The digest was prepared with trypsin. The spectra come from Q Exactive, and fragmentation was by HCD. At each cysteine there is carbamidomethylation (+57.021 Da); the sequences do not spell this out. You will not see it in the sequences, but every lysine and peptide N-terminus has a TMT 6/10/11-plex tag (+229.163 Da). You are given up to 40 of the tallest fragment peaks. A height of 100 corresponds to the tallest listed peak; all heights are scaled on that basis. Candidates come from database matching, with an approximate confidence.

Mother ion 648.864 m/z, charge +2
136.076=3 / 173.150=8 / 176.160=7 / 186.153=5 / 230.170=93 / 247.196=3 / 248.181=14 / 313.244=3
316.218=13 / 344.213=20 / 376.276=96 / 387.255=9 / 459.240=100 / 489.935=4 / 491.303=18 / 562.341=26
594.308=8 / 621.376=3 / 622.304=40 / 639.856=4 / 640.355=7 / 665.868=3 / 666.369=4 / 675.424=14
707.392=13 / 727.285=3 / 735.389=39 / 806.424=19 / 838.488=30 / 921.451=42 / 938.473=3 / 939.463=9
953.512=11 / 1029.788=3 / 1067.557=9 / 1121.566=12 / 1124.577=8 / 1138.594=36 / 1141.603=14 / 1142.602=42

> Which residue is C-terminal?
K = lysine.

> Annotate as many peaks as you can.
376.276  y1 +K
491.303  y2 +D
562.341  y3 +A
675.424  y4 +L
838.488  y5 +Y
953.512  y6 +D
344.213  b1 +N
459.240  b2 +D
622.304  b3 +Y
735.389  b4 +L
806.424  b5 +A
921.451  b6 +D
316.218  a1
594.308  a3
707.392  a4
639.856  p-H2O++
640.355  p-NH3++
136.076  imm Y
230.170  intact tag

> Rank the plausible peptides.
NDYLADK, 99%

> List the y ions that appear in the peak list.
y1, y2, y3, y4, y5 and y6.

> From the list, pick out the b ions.
b1, b2, b3, b4, b5 and b6.

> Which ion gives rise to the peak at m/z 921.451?
That's b6 at m/z 921.451, in other words the first 6 residues (NDYLAD), charge 1+.

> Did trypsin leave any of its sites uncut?
It has none.